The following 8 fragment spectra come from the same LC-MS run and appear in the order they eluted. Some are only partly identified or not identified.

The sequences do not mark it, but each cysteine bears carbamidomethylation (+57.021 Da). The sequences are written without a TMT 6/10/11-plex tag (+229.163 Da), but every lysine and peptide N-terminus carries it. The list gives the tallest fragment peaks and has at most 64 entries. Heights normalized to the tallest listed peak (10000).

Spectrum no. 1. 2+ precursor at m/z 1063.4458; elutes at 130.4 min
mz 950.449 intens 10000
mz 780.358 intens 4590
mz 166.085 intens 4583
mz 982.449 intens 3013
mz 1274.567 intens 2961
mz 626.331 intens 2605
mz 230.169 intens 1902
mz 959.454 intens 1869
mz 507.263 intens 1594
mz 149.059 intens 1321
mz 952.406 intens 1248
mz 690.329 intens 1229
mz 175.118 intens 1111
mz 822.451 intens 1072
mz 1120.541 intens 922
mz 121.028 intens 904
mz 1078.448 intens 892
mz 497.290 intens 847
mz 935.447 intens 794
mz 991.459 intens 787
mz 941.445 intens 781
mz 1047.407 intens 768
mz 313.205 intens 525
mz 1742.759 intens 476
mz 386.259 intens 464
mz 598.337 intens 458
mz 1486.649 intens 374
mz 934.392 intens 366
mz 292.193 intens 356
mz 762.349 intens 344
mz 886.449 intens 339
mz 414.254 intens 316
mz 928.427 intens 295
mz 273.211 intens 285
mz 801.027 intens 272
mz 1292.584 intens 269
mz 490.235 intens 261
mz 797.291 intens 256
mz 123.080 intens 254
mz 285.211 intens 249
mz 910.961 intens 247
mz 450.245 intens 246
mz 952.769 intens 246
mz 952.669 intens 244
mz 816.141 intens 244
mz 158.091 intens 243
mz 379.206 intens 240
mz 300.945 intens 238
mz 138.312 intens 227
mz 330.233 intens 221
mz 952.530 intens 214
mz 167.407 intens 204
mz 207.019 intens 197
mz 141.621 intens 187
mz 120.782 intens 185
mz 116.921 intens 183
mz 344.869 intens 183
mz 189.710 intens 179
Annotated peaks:
  175.118 y1 +R
  379.206 y3 +GF
  450.245 y4 +A
  507.263 y5 +G
  780.358 y8 +GSE
  952.406 y10 +GD
  950.449 b6
  158.091 y1-NH3
  490.235 y5-NH3
  762.349 y8-H2O
  934.392 y10-H2O
  1078.448 y12-H3PO4
  1274.567 y14-H3PO4
  414.254 b2-CH4SO
  690.329 b4-CH4SO
  886.449 b6-CH4SO
  230.169 whole tag
Best hit: M[Oxidation]TM[Oxidation]EPVGS[Phospho]GDGSEGAGFR (strong, 90%)

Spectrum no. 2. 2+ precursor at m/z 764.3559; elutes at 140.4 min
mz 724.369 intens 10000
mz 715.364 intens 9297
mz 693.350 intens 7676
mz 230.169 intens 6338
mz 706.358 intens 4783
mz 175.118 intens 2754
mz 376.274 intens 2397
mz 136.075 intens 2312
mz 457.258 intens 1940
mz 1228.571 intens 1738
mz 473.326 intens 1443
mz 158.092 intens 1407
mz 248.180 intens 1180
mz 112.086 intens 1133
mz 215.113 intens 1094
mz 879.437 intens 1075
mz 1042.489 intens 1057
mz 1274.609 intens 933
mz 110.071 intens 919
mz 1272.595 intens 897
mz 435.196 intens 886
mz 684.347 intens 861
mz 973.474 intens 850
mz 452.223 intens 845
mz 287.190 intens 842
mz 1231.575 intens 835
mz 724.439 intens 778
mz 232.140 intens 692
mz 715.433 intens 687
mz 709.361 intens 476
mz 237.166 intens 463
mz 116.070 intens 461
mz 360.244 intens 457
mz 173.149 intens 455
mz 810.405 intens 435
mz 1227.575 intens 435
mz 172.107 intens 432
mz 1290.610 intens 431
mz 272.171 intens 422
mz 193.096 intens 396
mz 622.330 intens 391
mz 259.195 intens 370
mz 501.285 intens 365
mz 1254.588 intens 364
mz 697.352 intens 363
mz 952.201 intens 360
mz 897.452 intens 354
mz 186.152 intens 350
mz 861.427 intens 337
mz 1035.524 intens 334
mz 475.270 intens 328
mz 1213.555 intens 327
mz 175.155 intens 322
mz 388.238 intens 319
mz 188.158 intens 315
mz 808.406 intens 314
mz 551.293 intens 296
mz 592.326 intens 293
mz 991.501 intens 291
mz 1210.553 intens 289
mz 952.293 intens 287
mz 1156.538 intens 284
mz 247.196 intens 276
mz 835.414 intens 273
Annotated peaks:
  175.118 y1 +R
  232.140 y2 +G
  452.223 y4 +GY
  551.293 y5 +V
  622.330 y6 +A
  709.361 y7 +S
  810.405 y8 +T
  973.474 y9 +Y
  287.190 b1 +G
  388.238 b2 +T
  158.092 y1-NH3
  215.113 y2-NH3
  435.196 y4-NH3
  1042.489 y10-H3PO4
  457.258 b3-H3PO4
  808.406 b6-H3PO4
  879.437 b7-H3PO4
  1035.524 b9-H3PO4
  259.195 a1
  360.244 a2
  715.364 precursor-H3PO4^2
  112.086 imm(R-NH3)
  136.075 imm(Y)
  230.169 whole tag
Best hit: GTS[Phospho]YTSAVGYGR (strong, 95%)

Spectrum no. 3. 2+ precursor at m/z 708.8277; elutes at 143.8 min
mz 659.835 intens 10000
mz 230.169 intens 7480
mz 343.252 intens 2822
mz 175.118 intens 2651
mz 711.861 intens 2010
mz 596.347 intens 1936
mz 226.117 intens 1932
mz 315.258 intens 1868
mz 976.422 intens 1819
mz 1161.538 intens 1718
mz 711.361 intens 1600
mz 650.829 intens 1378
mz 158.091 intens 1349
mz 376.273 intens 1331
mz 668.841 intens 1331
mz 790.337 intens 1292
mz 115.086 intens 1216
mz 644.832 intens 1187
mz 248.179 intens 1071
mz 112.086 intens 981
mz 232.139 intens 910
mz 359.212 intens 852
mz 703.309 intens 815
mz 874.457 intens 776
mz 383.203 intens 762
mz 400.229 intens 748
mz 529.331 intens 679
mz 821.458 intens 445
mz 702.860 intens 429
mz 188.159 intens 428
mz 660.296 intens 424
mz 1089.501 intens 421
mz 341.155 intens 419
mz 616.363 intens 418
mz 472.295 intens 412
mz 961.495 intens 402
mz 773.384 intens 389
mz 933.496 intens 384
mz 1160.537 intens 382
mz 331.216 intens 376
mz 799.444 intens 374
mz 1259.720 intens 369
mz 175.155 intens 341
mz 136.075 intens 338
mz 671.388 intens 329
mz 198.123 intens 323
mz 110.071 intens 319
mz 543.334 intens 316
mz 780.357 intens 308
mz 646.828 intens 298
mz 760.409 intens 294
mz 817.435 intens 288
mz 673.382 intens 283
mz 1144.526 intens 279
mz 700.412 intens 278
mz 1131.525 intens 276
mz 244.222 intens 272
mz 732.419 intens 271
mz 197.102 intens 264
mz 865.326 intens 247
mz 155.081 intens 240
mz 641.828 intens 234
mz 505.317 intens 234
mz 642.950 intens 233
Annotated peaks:
  175.118 y1 +R
  232.139 y2 +G
  343.252 b1 +L
  529.331 b2 +W
  616.363 b3 +S
  673.382 b4 +G
  760.409 b5 +S
  817.435 b6 +G
  874.457 b7 +G
  961.495 b8 +S
  158.091 y1-NH3
  703.309 y9-H3PO4
  790.337 y10-H3PO4
  976.422 y11-H3PO4
  315.258 a1
  732.419 a5
  933.496 a8
  659.835 precursor-H3PO4^2
  112.086 imm(R-NH3)
  230.169 whole tag
Best hit: LWSGSGGSGS[Phospho]GR (strong, 85%) or LWSGSGGS[Phospho]GSGR (very weak, 10%)

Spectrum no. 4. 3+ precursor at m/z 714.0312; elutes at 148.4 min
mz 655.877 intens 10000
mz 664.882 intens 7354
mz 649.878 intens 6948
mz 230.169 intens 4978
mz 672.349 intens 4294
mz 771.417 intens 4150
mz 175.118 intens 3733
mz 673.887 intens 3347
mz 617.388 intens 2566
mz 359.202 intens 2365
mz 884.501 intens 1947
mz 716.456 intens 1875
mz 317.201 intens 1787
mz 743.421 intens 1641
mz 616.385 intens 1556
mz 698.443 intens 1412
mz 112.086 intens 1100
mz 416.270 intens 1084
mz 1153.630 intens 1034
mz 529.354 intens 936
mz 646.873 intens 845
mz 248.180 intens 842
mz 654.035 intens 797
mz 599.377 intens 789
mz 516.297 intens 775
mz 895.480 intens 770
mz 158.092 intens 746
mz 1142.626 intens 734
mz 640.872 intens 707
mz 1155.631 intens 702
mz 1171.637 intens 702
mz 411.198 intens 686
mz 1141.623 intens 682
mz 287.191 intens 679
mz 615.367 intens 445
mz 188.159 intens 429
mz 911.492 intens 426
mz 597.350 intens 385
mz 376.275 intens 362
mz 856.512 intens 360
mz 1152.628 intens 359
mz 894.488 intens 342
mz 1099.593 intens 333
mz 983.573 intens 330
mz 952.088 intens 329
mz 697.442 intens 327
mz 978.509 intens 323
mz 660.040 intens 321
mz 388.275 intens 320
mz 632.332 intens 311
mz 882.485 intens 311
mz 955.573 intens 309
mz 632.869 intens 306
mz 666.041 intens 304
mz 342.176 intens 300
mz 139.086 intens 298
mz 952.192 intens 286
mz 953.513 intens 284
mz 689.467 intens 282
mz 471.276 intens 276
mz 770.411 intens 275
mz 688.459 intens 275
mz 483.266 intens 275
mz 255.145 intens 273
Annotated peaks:
  175.118 y1 +R
  287.191 b1 +G
  471.276 b3 +PS
  672.349 b6 +GSG
  771.417 b7 +V
  884.501 b8 +L
  983.573 b9 +V
  158.092 y1-NH3
  743.421 a7
  856.512 a8
  955.573 a9
  112.086 imm(R-NH3)
  230.169 whole tag
Best hit: GPSGSGVLVM[Oxidation]GGPS[Phospho]SLTRR (weak, 40%) or GPSGSGVLVM[Oxidation]GGPSS[Phospho]LTRR (very weak, 30%) or GPSGSGVLVM[Oxidation]GGPSSLT[Phospho]RR (very weak, 15%)

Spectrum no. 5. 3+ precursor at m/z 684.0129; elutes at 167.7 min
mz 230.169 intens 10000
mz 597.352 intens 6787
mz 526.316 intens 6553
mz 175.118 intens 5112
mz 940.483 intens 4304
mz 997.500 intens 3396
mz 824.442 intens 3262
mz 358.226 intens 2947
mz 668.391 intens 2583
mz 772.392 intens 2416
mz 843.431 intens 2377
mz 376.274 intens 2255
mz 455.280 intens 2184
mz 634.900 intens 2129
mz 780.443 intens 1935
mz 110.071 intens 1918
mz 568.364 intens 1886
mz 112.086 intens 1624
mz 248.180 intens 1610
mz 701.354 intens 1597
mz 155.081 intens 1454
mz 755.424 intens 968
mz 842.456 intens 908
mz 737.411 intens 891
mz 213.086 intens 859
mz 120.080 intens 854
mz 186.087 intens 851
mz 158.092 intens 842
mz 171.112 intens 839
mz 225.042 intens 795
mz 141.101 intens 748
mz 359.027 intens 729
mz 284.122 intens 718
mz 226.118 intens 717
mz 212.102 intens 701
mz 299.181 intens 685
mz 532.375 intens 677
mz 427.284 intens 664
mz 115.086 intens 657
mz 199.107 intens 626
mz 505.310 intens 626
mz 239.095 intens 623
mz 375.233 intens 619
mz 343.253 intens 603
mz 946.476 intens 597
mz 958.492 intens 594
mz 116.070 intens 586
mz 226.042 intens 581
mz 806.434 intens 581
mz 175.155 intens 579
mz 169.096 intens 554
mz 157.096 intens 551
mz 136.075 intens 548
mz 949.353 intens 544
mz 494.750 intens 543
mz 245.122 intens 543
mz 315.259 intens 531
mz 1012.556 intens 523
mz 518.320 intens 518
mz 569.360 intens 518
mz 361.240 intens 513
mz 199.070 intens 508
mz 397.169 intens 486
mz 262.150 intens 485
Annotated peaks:
  175.118 y1 +R
  262.150 y2 +S
  375.233 y3 +L
  455.280 b3 +GPA
  526.316 b4 +A
  597.352 b5 +A
  668.391 b6 +A
  755.424 b7 +S
  842.456 b8 +S
  1012.556 b10 +LG
  158.092 y1-NH3
  245.122 y2-NH3
  701.354 y6-H3PO4
  772.392 y7-H3PO4
  843.431 y8-H3PO4
  940.483 y9-H3PO4
  997.500 y10-H3PO4
  737.411 b7-H2O
  824.442 b8-H2O
  427.284 a3
  569.360 a5
  141.101 int(PA-CO)
  155.081 int(GP)
  169.096 int(PA)
  171.112 int(LG)
  226.118 int(GPA)
  112.086 imm(R-NH3)
  230.169 whole tag
Best hit: GPAAAASSLGPAAS[Phospho]QELSR (very strong, 98%)

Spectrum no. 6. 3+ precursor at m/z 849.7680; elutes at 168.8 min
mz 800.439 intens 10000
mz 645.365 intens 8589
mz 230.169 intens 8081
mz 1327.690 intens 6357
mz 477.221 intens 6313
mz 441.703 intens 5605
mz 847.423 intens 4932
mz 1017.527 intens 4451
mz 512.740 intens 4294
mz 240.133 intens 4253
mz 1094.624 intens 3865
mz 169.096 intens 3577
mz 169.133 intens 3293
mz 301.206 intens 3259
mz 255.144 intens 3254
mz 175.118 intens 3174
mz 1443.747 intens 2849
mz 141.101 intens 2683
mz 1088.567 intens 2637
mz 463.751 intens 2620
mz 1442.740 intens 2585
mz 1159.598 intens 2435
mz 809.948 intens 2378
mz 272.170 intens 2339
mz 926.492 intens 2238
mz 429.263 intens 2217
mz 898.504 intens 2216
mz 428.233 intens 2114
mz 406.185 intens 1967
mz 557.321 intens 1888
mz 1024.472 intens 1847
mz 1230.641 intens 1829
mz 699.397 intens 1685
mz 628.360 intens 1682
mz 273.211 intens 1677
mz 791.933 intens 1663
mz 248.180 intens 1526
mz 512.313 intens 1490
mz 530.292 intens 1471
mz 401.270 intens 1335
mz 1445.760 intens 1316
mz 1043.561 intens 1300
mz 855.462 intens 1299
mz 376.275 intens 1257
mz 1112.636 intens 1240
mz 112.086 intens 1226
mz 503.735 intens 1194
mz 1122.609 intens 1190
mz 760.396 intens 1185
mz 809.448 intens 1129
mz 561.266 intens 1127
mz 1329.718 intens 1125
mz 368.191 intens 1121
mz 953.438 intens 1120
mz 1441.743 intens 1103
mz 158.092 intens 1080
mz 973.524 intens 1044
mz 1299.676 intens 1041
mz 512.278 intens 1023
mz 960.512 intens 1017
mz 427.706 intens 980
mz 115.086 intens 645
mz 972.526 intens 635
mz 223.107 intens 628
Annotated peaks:
  175.118 y1 +R
  645.365 y7
  760.396 y8 +D
  847.423 y9 +S
  960.512 y10 +I
  1017.527 y11 +G
  1088.567 y12 +A
  1159.598 y13 +A
  1230.641 y14 +A
  1327.690 y15 +P
  406.185 b6^2
  441.703 b7^2 +A
  953.438 b8 +A
  477.221 b8^2
  1024.472 b9 +A
  512.740 b9^2
  561.266 b10^2 +P
  158.092 y1-NH3
  512.313 b3-H2O
  855.462 b8-H3PO4
  428.233 b8-H3PO4^2
  926.492 b9-H3PO4
  463.751 b9-H3PO4^2
  503.735 b9-H2O^2
  512.278 b10-H3PO4^2
  1122.609 b11-H3PO4
  141.101 int(AP-CO)
  169.096 int(AP)
  240.133 int(AAP)
  368.191 int(PAAAG)
  112.086 imm(R-NH3)
  230.169 whole tag
Best hit: RGSGS[Phospho]GAAAPVPAAAGISDSGGVLGR (weak, 50%) or RGS[Phospho]GSGAAAPVPAAAGISDSGGVLGR (weak, 50%)

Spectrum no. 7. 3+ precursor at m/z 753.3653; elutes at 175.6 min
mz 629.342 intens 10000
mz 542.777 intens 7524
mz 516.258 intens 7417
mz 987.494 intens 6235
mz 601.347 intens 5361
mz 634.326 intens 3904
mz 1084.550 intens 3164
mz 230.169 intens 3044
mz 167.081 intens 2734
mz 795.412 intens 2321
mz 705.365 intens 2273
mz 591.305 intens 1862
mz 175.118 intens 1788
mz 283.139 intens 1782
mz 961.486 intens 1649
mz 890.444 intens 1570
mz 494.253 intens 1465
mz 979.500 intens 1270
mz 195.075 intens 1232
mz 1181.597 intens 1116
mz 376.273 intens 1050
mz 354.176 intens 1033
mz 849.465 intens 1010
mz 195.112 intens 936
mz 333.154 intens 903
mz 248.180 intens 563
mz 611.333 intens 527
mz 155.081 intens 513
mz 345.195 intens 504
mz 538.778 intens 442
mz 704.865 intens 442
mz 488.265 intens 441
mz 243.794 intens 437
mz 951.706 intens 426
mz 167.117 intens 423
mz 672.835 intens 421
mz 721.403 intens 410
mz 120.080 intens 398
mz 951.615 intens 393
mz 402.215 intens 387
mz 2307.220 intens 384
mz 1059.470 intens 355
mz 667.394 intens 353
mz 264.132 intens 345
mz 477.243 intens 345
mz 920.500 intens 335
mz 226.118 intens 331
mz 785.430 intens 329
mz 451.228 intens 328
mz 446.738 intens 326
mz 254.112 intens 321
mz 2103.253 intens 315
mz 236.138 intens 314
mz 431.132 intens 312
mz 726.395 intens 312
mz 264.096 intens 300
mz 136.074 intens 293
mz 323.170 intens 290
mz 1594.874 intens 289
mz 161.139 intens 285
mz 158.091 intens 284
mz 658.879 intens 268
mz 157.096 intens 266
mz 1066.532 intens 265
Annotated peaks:
  175.118 y1 +R
  634.326 y6
  705.365 y7 +A
  890.444 y9 +GQ
  987.494 y10 +P
  494.253 y10^2
  1084.550 y11 +P
  542.777 y11^2
  1181.597 y12 +P
  591.305 y12^2
  345.195 b1 +D
  402.215 b2 +G
  516.258 b3 +N
  629.342 b4 +L
  726.395 b5 +P
  158.091 y1-NH3
  1066.532 y11-H2O
  611.333 b4-H2O
  795.412 b6-H3PO4
  979.500 b8-H3PO4
  1059.470 b8-H2O
  488.265 a3
  601.347 a4
  155.081 int(PG)
  167.117 int(PP-CO)
  195.112 int(PP)
  283.139 int(PGQ)
  354.176 int(PGQA)
  451.228 int(PPGQA)
  477.243 int(PPPGQ)
  120.080 imm(F)
  230.169 whole tag
Best hit: DGNLPS[Phospho]PSPPPGQAPSAFGR (strong, 95%)

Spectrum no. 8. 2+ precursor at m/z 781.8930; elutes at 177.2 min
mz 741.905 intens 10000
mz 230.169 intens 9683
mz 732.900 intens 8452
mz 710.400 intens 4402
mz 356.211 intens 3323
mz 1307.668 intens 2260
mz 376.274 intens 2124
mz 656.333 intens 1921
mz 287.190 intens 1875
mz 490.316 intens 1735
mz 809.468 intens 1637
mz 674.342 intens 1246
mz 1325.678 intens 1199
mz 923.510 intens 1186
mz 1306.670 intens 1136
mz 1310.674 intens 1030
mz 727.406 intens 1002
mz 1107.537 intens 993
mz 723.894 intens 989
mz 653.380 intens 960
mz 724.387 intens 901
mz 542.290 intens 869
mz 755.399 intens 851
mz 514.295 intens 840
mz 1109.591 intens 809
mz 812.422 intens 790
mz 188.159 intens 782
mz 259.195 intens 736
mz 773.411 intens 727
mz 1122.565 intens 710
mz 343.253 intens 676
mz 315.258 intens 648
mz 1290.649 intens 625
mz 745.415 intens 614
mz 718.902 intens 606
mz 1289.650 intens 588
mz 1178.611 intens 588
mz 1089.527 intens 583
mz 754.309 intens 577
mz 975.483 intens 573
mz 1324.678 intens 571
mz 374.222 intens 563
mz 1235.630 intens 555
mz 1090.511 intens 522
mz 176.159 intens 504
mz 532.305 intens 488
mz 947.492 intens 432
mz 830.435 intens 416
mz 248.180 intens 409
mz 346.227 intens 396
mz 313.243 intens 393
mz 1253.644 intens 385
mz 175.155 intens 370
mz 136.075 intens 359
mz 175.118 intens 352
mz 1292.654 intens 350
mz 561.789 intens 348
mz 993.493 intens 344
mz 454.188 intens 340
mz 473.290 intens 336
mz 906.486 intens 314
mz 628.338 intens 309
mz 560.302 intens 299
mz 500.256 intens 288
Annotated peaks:
  376.274 y1 +K
  490.316 y2 +N
  653.380 y3 +Y
  710.400 y4 +G
  809.468 y5 +V
  923.510 y6 +N
  1109.591 y7 +W
  287.190 b1 +G
  454.188 b2 +S[Phospho]
  754.309 b4 +WN
  473.290 y2-NH3
  906.486 y6-NH3
  1178.611 y8-H3PO4
  356.211 b2-H3PO4
  542.290 b3-H3PO4
  656.333 b4-H3PO4
  755.399 b5-H3PO4
  812.422 b6-H3PO4
  975.483 b7-H3PO4
  1089.527 b8-H3PO4
  259.195 a1
  732.900 precursor-H3PO4^2
  136.075 imm(Y)
  230.169 whole tag
Best hit: GS[Phospho]WNVGYNK (very strong, 99%)

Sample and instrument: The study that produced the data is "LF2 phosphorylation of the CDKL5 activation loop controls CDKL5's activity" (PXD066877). The analysed material came from Chlamydomonas reinhardtii. Recorded for this sample: method: TMT 6-plex, Q Exactive Plus. Digestion was done with trypsin. Fragmentation method: HCD.